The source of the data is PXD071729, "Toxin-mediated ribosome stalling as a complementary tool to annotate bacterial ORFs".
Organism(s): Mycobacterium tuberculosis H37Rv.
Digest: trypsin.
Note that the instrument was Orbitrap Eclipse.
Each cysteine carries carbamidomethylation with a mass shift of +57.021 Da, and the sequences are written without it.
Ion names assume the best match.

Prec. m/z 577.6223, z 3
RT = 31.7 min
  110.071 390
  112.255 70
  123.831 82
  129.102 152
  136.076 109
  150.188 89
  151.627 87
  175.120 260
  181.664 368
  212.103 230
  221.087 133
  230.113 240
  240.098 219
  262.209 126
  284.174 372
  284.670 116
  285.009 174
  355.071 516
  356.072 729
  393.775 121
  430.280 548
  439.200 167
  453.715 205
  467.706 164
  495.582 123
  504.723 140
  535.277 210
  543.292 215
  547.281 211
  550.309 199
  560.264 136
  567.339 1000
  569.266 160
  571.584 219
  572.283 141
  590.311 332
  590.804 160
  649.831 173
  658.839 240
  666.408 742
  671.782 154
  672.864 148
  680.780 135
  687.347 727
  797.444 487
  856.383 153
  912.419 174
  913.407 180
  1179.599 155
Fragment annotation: 175.12 is y1, 430.28 is y4, 567.34 is y5, 284.17 is y5++, 666.41 is y6, 797.44 is y7, 1179.60 is y11, 590.31 is y11++, 658.84 is y12++, 687.35 is y13++, 230.11 is b3, 467.71 is b10++, 550.31 is y5-NH3, 649.83 is y12-H2O++, 212.10 is b3-H2O, 110.07 is imm H
Match: GATQGHSGTHMVHAALR (prob. 99%)
Modifications: none
Monoisotopic mass: 1729.8431 Da
Error: +1.2 ppm
Share of listed intensity explained: 51%
Order not fixed by the main ion series: G1-T3, S7-H10, A14-L16